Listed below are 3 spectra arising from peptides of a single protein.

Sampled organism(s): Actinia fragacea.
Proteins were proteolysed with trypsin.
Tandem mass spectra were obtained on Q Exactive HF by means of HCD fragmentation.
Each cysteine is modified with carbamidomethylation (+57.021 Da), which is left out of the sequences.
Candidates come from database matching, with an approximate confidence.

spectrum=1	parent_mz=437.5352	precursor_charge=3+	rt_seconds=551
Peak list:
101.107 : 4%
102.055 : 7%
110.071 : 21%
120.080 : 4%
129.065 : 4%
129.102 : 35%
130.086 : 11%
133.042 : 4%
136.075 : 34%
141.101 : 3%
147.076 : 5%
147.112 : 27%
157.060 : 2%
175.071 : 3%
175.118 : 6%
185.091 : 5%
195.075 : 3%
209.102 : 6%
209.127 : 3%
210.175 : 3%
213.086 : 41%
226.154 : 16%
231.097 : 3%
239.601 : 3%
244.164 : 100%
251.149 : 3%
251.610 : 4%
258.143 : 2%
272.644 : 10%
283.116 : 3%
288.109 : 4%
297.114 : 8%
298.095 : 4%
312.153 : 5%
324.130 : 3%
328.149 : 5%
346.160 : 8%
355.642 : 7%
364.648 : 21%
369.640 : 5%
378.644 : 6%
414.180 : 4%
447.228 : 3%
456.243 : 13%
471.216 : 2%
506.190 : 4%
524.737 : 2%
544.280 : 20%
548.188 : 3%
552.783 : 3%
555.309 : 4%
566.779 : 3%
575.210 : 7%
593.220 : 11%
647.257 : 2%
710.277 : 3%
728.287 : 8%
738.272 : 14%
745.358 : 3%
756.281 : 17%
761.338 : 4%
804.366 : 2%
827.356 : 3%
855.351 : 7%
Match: AHHCSYVPDPK (prob. 99%)
Peak annotations: 101.11 [imm K]; 110.07 [imm H]; 129.10 [y1-H2O]; 130.09 [y1-NH3]; 133.04 [imm C(cam)]; 136.08 [imm Y]; 147.11 [y1]; 185.09 [int. PD-CO]; 209.10 [b2]; 213.09 [int. PD]; 226.15 [y2-H2O]; 244.16 [y2]; 288.11 [b5-H2O++]; 297.11 [b5++]; 298.10 [int. HC]; 312.15 [int. VPD]; 328.15 [b3-H2O]; 346.16 [b3]; 369.64 [b6-H2O++]; 378.64 [b6++]; 456.24 [y4]; 506.19 [b4]; 548.19 [int. HCSY]; 555.31 [y5]; 575.21 [b5-H2O]; 593.22 [b5]; 728.29 [a6]; 738.27 [b6-H2O]; 756.28 [b6]; 827.36 [a7]; 855.35 [b7]

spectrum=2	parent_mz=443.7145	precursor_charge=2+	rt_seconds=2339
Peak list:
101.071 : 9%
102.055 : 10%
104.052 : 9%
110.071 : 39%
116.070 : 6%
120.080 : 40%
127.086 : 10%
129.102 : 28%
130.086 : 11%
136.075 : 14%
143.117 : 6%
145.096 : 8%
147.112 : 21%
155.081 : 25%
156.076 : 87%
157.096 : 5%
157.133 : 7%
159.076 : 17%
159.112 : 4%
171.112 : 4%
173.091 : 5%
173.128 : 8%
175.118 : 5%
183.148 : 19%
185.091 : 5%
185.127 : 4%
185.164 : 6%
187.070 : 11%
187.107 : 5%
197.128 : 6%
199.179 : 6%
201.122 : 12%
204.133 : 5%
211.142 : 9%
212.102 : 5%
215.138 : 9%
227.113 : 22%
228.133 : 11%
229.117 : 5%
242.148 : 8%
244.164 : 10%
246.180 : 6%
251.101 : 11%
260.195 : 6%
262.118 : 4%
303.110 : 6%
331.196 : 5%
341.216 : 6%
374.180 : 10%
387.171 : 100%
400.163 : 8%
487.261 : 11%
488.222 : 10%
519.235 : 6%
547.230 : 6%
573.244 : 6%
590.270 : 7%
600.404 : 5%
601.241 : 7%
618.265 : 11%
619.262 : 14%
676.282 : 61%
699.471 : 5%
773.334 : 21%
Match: LPGMNFAH (prob. 99%)
Peak annotations: 104.05 [imm M]; 110.07 [imm H]; 120.08 [imm F]; 127.09 [int. PG-CO]; 155.08 [int. PG]; 156.08 [y1]; 183.15 [a2]; 211.14 [b2]; 227.11 [y2]; 262.12 [int. NF]; 303.11 [int. GMN]; 374.18 [y3]; 387.17 [y7++]; 400.16 [int. PGMN]; 488.22 [y4]; 547.23 [int. PGMNF]; 618.27 [int. PGMNFA]; 619.26 [y5]; 676.28 [y6]; 773.33 [y7]

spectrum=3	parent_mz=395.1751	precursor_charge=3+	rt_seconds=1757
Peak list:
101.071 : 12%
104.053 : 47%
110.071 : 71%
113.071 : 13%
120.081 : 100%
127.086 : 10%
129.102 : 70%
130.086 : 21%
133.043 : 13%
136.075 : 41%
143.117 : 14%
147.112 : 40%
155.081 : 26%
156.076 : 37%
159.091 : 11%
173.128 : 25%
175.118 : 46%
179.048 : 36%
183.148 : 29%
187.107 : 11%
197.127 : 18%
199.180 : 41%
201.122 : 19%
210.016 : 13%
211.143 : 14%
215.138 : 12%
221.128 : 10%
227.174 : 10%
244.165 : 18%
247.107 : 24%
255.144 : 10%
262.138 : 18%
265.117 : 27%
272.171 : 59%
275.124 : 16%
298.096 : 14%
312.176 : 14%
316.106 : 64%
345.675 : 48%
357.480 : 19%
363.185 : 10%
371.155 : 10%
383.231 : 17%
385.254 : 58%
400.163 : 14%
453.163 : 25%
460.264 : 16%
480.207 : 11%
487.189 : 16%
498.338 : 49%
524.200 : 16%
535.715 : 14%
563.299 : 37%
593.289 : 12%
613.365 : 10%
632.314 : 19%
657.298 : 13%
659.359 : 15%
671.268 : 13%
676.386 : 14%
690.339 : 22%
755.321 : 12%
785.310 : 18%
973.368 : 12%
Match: LPGMNFAHHC (prob. 99%)
Peak annotations: 104.05 [imm M]; 110.07 [imm H]; 120.08 [imm F]; 133.04 [imm C(cam)]; 179.05 [y1]; 183.15 [a2]; 211.14 [b2]; 298.10 [y2-H2O]; 316.11 [y2]; 357.48 [y9+++]; 400.16 [int. PGMN]; 453.16 [y3]; 487.19 [y8++]; 524.20 [y4]; 535.72 [y9++]; 671.27 [y5]; 785.31 [y6]; 973.37 [y8]

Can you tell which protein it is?
chitinase (LOC116287430, A0A6P8H3E3, Actinia tenebrosa).

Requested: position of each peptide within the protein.
LPGMNFAH (86-93), LPGMNFAHHC (86-95), AHHCSYVPDPK (92-102).

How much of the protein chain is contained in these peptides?
They cover 4% of the protein, 17 of its 442 residues.